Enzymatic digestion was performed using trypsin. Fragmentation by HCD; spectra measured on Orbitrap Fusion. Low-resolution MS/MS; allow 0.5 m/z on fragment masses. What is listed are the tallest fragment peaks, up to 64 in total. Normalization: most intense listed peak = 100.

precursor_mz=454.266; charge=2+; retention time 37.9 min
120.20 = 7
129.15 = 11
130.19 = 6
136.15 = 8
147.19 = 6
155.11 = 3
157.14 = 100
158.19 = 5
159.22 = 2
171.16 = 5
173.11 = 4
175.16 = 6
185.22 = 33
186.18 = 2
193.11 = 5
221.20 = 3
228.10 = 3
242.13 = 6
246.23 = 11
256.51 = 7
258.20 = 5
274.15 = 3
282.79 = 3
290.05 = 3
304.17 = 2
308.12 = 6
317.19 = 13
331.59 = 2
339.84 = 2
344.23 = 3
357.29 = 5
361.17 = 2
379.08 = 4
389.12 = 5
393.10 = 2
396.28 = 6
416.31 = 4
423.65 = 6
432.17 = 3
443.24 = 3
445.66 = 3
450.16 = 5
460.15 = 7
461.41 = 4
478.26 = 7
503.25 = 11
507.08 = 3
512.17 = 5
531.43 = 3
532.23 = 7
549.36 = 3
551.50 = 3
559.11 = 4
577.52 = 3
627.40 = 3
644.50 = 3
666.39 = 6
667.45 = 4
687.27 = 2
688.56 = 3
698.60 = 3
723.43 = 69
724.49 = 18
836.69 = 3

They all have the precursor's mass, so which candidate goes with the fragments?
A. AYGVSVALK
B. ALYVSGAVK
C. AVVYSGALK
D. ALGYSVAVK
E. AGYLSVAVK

It's D: ALGYSVAVK. Ion types: b and y; matched: 5 for A, 7 for B, 5 for C, 10 for D and 7 for E.

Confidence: 99%
Explained peaks: 129.15 = y1-H2O+; 136.15 = imm. Y; 147.19 = y1+; 157.14 = a2+; 185.22 = b2+; 242.13 = b3+; 246.23 = y2+; 317.19 = y3+; 416.31 = y4+; 503.25 = y5+; 666.39 = y6+; 723.43 = y7+; 724.49 = y7+ isotope